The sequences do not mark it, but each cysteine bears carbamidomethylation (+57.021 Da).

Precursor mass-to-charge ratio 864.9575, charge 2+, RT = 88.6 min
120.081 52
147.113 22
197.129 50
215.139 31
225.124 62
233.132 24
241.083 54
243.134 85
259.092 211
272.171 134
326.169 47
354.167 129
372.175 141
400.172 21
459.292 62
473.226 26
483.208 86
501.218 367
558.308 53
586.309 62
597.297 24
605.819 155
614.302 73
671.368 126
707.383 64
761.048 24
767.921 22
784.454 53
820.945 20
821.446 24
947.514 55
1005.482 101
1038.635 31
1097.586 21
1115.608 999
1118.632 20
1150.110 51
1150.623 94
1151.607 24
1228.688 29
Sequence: EIEEIPAYLPN[+0.9840]GAALK, probability 99%
PTMs: deamidation on N11
Chemical formula: C79H125N17O26
Matched intensity: 74%
Bonds covered: 9 of 15
Source protein: Lysine-specific demethylase 5B (KDM5B, Q9UGL1)
Protein's organism: Homo sapiens
Neutral mass: 1727.900 Da
Order not fixed by the main ion series: E1-I2, P6-A7, P10-N11, G12-L15
Ions assigned: 147.11 is y1+; 459.29 is y5+; 671.37 is y7+; 784.45 is y8+; 947.51 is y9+; 1115.61 is y11+; 558.31 is y11++; 1228.69 is y12+; 243.13 is b2+; 372.18 is b3+; 501.22 is b4+; 614.30 is b5+; 225.12 is b2-H2O+; 354.17 is b3-H2O+; 483.21 is b4-H2O+; 215.14 is a2+; 473.23 is a4+; 586.31 is a5+; 241.08 is internal-EE-H2O; 259.09 is internal-EE; 326.17 is internal-LPN[+0.9840]

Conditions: The origin of the sample is Homo sapiens. Sample details: strain: U2OS; treatment: hydroxyurea; time: 24 h; extract: His10-SUMO-2 conjugate purification (denaturing). Proteins were digested with trypsin. Spectra were acquired by HCD fragmentation.